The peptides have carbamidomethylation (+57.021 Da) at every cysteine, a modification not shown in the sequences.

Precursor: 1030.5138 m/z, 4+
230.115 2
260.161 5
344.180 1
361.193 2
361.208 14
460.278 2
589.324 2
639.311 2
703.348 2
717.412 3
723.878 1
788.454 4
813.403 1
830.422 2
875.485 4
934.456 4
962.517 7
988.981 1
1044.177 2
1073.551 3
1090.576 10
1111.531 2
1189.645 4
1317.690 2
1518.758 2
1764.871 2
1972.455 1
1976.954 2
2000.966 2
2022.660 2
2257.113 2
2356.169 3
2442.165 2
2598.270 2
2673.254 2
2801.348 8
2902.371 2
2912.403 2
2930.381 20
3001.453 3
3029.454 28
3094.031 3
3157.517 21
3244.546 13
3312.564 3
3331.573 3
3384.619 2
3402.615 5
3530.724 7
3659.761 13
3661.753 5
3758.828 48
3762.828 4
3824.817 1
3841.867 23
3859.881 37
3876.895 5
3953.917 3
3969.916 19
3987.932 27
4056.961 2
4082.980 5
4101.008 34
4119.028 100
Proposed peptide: RKDIENQYETQITQIEHEVSSSGQEVQSSAKEVTQL (high, 99%)
Modifications: none
Matched intensity: 83%
Bond coverage: 17 of 35
Protein's organism: Homo sapiens
Neutral mass: 4118.026 Da
Peptide ends: one end was not made by the enzyme
Order not shown by the fragments: R1-T10, T13-V19, S20-G23
Assignments:
- 230.115: int TQ
- 260.161: y2
- 344.180: y3-NH3
- 361.208: y3
- 460.278: y4
- 589.324: y5
- 639.311: b10^2
- 703.348: b11^2
- 717.412: y6
- 723.878: y13^2
- 788.454: y7
- 830.422: y16-H2O^2
- 875.485: y8
- 934.456: b24^3
- 962.517: y9
- 1073.551: y10-NH3
- 1090.576: y10
- 1189.645: y11
- 1518.758: b12
- 1764.871: y17
- 2598.270: b22-H2O
- 2801.348: b24
- 2930.381: b25
- 3001.453: a26
- 3029.454: b26
- 3157.517: b27
- 3244.546: b28
- 3331.573: b29
- 3384.619: b30-H2O
- 3402.615: b30
- 3530.724: b31
- 3659.761: b32
- 3758.828: b33
- 3841.867: b34-H2O
- 3859.881: b34
- 3969.916: b35-H2O
- 3987.932: b35
- 4119.028: prec

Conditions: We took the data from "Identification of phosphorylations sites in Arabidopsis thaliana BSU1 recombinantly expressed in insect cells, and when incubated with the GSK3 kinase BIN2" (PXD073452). Material from Arabidopsis thaliana was analysed. The digest was prepared with chymotrypsin.